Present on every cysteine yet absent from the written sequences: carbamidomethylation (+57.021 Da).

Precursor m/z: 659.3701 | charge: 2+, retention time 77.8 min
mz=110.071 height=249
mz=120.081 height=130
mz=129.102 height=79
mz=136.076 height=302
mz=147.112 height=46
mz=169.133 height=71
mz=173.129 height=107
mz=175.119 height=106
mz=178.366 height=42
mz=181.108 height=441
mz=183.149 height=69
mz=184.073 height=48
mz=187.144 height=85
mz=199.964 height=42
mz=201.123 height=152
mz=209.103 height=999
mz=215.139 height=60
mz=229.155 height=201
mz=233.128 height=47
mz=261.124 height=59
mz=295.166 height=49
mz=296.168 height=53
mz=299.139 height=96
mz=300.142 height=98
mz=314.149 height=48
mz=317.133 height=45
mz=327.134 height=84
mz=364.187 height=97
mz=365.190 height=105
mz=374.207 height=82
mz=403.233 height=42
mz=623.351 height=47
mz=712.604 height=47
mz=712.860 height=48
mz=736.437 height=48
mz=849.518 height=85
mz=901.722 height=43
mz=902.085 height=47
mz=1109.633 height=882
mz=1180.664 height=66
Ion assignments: y1 175.119; y5 623.351; y6 736.437; y7 849.518; y9 1109.633; y10 1180.664; b2 209.103; a2 181.108; internal PY-CO 233.128; internal PY 261.124; internal PYL 374.207; imm. H 110.071; imm. Y 136.076
Candidates, best first: {"HAPYLLLAYTR": 0.99}
Monoisotopic mass: 1316.7241 Da
Precursor error: +1.2 ppm
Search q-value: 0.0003
Observed mass: 1316.726 Da
Residues the ladder does not order: P3-Y4, L7-T10

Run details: The sample was obtained from Phaffia rhodozyma. Conditions of this sample: strain: CBS 6938; material: cells; time: 12 h culture; extract: K-ε-GG ubiquitin remnant peptide enrichment. Cleavage enzyme: trypsin. MS instrument: Q Exactive HF-X | fragmentation: HCD.